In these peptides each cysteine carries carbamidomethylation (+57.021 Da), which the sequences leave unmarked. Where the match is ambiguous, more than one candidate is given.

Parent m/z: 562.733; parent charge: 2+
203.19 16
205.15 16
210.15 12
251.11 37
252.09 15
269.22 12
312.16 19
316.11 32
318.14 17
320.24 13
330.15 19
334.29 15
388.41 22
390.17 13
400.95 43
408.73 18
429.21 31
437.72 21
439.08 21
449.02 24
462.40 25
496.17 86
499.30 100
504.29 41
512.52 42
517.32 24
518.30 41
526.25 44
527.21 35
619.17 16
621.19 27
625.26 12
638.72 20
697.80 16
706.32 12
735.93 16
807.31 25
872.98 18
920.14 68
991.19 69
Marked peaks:
m/z 205.15: y2
m/z 318.14: y3
m/z 504.29: b5
m/z 619.17: b6
m/z 621.19: y6
m/z 706.32: b7
m/z 807.31: b8
m/z 920.14: b9
m/z 991.19: b10
Assignment: SGETEDSTIAD (confidence 0.99)
Share of listed intensity explained: 25%; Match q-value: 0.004; Organism: Bacillus subtilis; Measured neutral mass: 1123.451 Da; Specificity: one end was not made by the enzyme; Order taken from the database: S1-E5

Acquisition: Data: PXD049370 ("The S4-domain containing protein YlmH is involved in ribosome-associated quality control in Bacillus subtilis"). The analysed material came from Bacillus subtilis subsp. subtilis str. 168. Sample details: strain: 168; material: cells; medium: LB; extract: anti-FLAG affinity pull-down, in-gel tryptic digest. Proteins were digested with trypsin. Analysis was carried out on Q Exactive Plus. Fragments were measured at unit resolution, so match them within 0.5 m/z.